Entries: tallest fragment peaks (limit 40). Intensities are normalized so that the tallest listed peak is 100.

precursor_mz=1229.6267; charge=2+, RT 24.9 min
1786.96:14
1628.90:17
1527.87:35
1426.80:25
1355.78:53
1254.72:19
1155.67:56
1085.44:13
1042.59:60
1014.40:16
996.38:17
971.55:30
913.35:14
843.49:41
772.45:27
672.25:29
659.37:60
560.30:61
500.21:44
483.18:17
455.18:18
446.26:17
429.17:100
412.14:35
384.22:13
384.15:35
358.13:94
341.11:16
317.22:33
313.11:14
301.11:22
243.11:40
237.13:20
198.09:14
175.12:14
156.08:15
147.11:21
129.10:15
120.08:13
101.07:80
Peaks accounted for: b4 429.17, b3 358.13, a1 101.07, y5 560.30, y6 659.37, y10 1042.59, y11 1155.67, y13 1355.78, b5 500.21, y8 843.49, b2 243.11, b4-NH3 412.14, y15 1527.87, y3 317.22, y9 971.55, b7 672.25, y7 772.45, y14 1426.80, NDA internal 301.11, y1 147.11, y12 1254.72, b5-NH3 483.18, y16 1628.90, y4 446.26, b3-NH3 341.11, b11-H2O 1014.40, y1-H2O 129.10, b12-H2O 1085.44, LAQA internal 384.22
Best hit: [+57.0215]-ANDAAGDGTTTATVLAQAIVNEGLK
Assignment confidence: tentative, 55%
Not ruled out: nothing close
Neutral mass: 2457.239 Da

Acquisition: The digestion used trypsin. Run on Q Exactive HF, fragmented with HCD.